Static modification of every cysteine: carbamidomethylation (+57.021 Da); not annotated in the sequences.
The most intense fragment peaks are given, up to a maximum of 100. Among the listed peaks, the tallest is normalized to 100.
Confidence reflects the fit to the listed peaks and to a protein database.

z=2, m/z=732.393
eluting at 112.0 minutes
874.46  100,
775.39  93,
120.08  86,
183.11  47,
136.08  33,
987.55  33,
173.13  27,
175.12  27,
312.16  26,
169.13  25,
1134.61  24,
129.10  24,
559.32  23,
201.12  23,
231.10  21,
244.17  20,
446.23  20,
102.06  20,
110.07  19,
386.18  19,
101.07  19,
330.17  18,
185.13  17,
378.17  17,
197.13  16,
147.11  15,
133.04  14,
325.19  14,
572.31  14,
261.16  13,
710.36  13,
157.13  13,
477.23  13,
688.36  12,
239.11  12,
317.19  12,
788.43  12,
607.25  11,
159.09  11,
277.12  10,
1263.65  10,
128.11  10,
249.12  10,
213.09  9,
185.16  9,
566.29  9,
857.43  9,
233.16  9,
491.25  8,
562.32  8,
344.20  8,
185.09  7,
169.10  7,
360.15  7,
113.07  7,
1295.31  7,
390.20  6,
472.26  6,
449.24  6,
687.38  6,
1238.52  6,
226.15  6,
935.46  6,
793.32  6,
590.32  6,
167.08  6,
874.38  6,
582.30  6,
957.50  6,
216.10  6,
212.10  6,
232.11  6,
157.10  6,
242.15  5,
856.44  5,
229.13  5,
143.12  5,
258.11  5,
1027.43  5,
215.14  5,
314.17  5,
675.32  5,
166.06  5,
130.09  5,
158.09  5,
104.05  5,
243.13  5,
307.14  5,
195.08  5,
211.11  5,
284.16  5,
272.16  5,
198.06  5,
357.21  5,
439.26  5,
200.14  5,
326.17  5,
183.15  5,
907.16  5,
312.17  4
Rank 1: VTEFLVSELEAAR
Confidence: near certain, 99%
Chemical formula: C65H106N16O22; Share of listed intensity explained: 59%; Backbone bonds with an ion: 10 of 12; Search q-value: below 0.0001; Source protein: Protein FAM98B (im:7138535, A0A8P4KFJ0); Protein positions: 91-103; Taxon: Dicentrarchus labrax; Stretches of unproven order: V1-T2
Labelled peaks:
mz,ion
102.06,immonium E
120.08,immonium F
158.09,y1-NH3
173.13,a2
175.12,y1
183.11,b2-H2O
201.12,b2
213.09,int. TE-H2O
215.14,int. EL-CO
229.13,y2-NH3
231.10,int. TE
233.16,int. FL-CO
243.13,int. EL
249.12,int. EF-CO
261.16,int. FL
277.12,int. EF
312.16,b3-H2O
314.17,int. LEA
317.19,y3
330.17,b3
360.15,int. TEF-H2O
378.17,int. TEF
390.20,int. EFL
446.23,y4
449.24,a4
477.23,b4
491.25,int. TEFL
559.32,y5
562.32,a5
572.31,b5-H2O
590.32,b5
688.36,y6
775.39,y7
856.44,y8-H2O
857.43,y8-NH3
874.46,y8
987.55,y9
1134.61,y10
1263.65,y11

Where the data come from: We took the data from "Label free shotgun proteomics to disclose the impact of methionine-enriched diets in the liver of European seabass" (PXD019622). The material is from Dicentrarchus labrax. Sample details: material: liver; time: 85 days of feeding. For digestion, trypsin was used. Tandem mass spectra were obtained on Q Exactive.